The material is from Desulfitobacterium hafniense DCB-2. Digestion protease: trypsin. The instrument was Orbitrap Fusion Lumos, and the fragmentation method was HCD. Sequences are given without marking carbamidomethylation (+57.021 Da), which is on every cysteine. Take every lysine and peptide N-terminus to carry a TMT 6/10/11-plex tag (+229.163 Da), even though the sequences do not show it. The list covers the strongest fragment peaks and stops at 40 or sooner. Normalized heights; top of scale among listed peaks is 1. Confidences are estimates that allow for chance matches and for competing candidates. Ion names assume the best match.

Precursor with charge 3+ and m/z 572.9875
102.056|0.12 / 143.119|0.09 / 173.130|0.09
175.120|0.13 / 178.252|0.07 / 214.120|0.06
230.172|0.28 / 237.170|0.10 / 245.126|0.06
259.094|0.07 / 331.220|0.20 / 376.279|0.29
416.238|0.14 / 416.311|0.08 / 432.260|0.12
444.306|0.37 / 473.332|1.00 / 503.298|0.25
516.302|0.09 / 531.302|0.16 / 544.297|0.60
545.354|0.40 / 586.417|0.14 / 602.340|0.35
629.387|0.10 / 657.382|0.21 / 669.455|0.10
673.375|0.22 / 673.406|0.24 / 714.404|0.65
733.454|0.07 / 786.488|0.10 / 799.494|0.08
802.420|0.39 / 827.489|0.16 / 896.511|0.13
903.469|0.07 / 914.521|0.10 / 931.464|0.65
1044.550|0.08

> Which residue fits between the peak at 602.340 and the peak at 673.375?
The match is alanine (A): gap 71.035, residue mass 71.037.

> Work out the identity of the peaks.
y1	175.120
y4	432.260
y5	503.298
y7	673.406
y8	786.488
b1	331.220
b3	531.302
b4	602.340
b5	673.375
b6	802.420
b7	931.464
b8	1044.550
y2-17	245.126
a7	903.469
int. AAA	214.120
E immonium	102.056
tag ion	230.172

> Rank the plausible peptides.
TAEAAEEIVAAAVSR
Estimated confidence: 99%
Looks chimeric with: GEQIGISLTDSNLM(ox)LPK [z=4] - y1 376.279, b2 416.238, y2 473.332, b3 544.297, y3 586.417, b4 657.382, b5 714.404, y4 733.454, b6 827.489, b7 914.521